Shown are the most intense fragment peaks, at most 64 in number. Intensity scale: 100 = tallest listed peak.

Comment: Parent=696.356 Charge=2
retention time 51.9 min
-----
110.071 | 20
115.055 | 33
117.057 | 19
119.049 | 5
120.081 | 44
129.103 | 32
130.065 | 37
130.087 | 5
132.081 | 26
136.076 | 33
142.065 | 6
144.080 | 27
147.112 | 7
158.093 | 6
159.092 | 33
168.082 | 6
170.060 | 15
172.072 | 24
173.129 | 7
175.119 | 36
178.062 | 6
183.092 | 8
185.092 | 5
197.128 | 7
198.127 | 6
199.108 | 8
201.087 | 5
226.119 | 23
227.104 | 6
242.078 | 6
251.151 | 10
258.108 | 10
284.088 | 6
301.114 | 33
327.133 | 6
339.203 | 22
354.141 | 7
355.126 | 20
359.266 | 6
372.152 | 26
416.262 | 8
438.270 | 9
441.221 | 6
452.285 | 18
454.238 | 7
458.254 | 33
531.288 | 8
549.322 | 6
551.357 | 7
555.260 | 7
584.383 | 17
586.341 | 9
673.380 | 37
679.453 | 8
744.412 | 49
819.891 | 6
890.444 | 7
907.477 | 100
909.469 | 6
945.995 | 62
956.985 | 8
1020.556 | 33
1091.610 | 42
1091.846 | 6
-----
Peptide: NGEAIYASKPWR
Confidence: very high
Mods: none | Calculated mass: 1390.6993 Da | Intensity explained: 49% | Backbone bonds with an ion: 9 of 11 | Protein: Tissue alpha-L-fucosidase (FUCA1, P04066) | Protein positions: 365-376 | Taxon: Homo sapiens | Neutral mass: 1390.697 Da
Assigned peaks:
907.477 y7
744.412 y6
1091.610 y9
673.380 y5
175.119 y1
159.092 imm W
301.114 b3
458.254 y3
1020.556 y8
136.076 imm Y
372.152 b4
172.072 b2
355.126 b4-NH3
258.108 GEA internal
586.341 y4
890.444 y7-NH3
354.141 b4-H2O
454.238 y7^2
158.093 y1-NH3
284.088 b3-NH3
441.221 y3-NH3
201.087 EA internal

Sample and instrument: Sample organism: Homo sapiens. Fragmentation was carried out by HCD.